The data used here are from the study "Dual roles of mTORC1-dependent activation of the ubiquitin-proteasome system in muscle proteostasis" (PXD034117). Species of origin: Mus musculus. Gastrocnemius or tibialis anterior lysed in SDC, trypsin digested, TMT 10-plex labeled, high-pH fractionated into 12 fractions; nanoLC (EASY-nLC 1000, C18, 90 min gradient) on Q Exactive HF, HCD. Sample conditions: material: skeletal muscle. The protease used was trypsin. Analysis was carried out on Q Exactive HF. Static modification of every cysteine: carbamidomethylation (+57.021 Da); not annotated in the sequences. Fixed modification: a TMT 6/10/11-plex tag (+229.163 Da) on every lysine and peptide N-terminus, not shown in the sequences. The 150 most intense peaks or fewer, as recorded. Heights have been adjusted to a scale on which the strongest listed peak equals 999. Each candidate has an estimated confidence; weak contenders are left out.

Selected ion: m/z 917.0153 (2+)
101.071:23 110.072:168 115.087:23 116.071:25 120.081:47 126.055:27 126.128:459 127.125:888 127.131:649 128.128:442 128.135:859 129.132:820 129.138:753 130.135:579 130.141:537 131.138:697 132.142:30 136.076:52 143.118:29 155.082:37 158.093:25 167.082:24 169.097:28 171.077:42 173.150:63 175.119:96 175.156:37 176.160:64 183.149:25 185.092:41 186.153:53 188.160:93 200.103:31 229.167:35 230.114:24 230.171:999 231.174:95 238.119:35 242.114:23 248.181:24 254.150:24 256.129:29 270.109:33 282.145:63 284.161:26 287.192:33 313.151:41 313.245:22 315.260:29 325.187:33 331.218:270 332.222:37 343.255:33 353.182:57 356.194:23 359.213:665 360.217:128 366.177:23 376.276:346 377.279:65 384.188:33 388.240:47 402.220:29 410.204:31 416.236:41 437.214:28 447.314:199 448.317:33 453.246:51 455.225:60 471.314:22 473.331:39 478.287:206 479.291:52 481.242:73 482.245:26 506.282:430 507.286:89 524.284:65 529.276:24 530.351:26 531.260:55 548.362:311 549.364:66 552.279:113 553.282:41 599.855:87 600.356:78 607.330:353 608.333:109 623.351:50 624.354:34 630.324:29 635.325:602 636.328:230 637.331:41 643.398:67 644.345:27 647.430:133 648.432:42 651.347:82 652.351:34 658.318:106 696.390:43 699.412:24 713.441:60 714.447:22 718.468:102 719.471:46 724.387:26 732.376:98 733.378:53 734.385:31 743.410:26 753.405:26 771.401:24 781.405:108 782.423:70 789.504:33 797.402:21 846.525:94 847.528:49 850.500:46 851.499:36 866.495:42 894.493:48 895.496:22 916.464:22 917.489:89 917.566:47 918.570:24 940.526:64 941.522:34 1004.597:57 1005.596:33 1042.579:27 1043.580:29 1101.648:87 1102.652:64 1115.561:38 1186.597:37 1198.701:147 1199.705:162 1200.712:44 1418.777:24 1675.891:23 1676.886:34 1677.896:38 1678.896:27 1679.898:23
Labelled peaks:
y1	376.276
y2	447.314
y3	548.362
y4	647.430
y5	718.468
y6	789.504
y7	846.525
y9	1004.597
y10	1101.648
y11	1198.701
y11++	599.855
b1	359.213
b2	506.282
b3	635.325
b4	732.376
b9	1115.561
b10	1186.597
y3-H2O	530.351
a1	331.218
a2	478.287
a3	607.330
int(PS-H2O)	167.082
int(PS)	185.092
int(AGA)	200.103
int(PSA-H2O)	238.119
int(PSA)	256.129
int(PPS)	282.145
int(PSAG)	313.151
int(PPSA)	353.182
int(PSAGA)	384.188
int(PPSAG)	410.204
int(PSAGAA)	455.225
int(PPSAGA)	481.242
F immonium	120.081
tag ion	230.171
reporter ion	126.128
reporter ion	127.125
reporter ion	127.131
reporter ion	128.128
reporter ion	128.135
reporter ion	129.132
reporter ion	129.138
reporter ion	130.135
reporter ion	130.141
reporter ion	131.138
reporter ion 13C	132.142
tag ion 13C	231.174
a1 13C	332.222
b1 13C	360.217
y1 13C	377.279
y2 13C	448.317
a2 13C	479.291
int(PPSAGA) 13C	482.245
b2 13C	507.286
y3 13C	549.364
y11++ 13C	600.356
a3 13C	608.333
b3 13C	636.328
b3 13C2	637.331
y4 13C	648.432
y5 13C	719.471
b4 13C	733.378
b4 13C2	734.385
y7 13C	847.528
y9 13C	1005.596
y10 13C	1102.652
y11 13C	1199.705
y11 13C2	1200.712
Putative peptide: EFEPPSAGAAVTAK
P(correct): 99%
Alternatives: none close
Molecular formula: C77[13C]8H135N17[15N]2O25; Calculated monoisotopic mass: 1832.0086 Da; Precursor error: +4.1 ppm; Explained intensity: 80%; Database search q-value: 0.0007; Protein: Endoplasmic reticulum junction formation protein lunapark (Lnpk, Q7TQ95); Protein positions: 148-161; Species: Mus musculus; Neutral mass: 1832.016 Da